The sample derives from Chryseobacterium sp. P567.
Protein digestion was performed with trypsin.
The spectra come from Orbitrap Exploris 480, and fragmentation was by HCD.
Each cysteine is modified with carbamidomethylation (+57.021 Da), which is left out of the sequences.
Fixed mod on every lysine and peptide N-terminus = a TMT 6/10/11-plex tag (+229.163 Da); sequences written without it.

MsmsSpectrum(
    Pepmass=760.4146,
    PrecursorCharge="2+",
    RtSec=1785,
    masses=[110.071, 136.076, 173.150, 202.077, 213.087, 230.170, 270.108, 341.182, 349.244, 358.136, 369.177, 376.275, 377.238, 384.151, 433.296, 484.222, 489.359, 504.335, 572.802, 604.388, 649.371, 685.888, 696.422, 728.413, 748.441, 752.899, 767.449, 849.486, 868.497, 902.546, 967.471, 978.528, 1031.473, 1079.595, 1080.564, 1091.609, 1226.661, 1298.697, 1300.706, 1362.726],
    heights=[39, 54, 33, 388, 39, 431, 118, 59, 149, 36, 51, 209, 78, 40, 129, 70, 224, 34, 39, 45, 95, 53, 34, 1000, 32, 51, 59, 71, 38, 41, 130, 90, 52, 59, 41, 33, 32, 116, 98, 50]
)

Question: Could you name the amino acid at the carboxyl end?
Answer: It is lysine (K).

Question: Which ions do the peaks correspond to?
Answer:
- precursor-CH4SO++, 728.413
- cleaved tag, 230.170
- y2, 489.359
- y1, 376.275
- a1, 349.244
- b6-CH4SO, 967.471
- b1, 377.238
- y7-CH4SO, 1079.595
- y4, 767.449
- imm(Y), 136.076
- b6, 1031.473
- y3, 604.388
- y5, 868.497

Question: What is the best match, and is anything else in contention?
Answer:
* FM[Oxidation]QTYDIK (very strong)

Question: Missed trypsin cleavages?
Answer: The peptide contains none.

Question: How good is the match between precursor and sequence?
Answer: Taking 760.4152 as the calculated m/z, the error equals -0.8 ppm.

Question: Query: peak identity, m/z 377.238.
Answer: The peak at m/z 377.238 is assigned to b1, which represents the first residue (F), charge 1+.

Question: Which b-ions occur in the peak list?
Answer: b1 and b6.